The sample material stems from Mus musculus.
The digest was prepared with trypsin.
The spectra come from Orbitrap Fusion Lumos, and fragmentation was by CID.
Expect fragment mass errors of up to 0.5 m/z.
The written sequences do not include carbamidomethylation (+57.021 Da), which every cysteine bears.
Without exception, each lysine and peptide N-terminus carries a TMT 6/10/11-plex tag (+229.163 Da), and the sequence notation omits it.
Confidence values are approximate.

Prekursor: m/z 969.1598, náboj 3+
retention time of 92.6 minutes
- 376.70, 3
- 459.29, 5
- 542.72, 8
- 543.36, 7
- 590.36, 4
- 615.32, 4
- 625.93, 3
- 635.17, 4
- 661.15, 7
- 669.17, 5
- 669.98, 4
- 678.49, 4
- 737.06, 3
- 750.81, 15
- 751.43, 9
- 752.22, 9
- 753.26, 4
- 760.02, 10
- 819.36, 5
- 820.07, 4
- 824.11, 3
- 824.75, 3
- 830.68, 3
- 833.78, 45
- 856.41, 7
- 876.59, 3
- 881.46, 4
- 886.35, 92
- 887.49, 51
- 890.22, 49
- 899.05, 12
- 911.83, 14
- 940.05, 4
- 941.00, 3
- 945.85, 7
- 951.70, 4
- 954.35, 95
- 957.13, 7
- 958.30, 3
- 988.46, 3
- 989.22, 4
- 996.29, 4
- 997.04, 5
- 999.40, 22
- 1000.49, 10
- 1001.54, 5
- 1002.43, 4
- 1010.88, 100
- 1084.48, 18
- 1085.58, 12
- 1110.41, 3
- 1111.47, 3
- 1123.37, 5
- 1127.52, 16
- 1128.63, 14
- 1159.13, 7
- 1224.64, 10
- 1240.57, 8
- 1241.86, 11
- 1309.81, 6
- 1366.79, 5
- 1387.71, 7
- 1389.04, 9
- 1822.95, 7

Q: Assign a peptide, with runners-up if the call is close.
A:
  EQQHFGQPSSYFLQLPQAMGLNR, 99%

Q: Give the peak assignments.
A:
mz,ion
590.36,y5+
661.15,y6+
886.35,y8+
999.40,y9+
1127.52,y10+
1240.57,y11+
1387.71,y12+
819.36,y14++
911.83,y16++
615.32,b3+
376.70,b4++
1084.48,b7+
542.72,b7++
760.02,b11++
833.78,b12++
890.22,b13++
954.35,b14++
1010.88,b15++
1110.41,y10-NH3+
750.81,b11-H2O++
887.49,y8+ isotope
1000.49,y9+ isotope
1085.58,b7+ isotope
1111.47,y10-NH3+ isotope
1128.63,y10+ isotope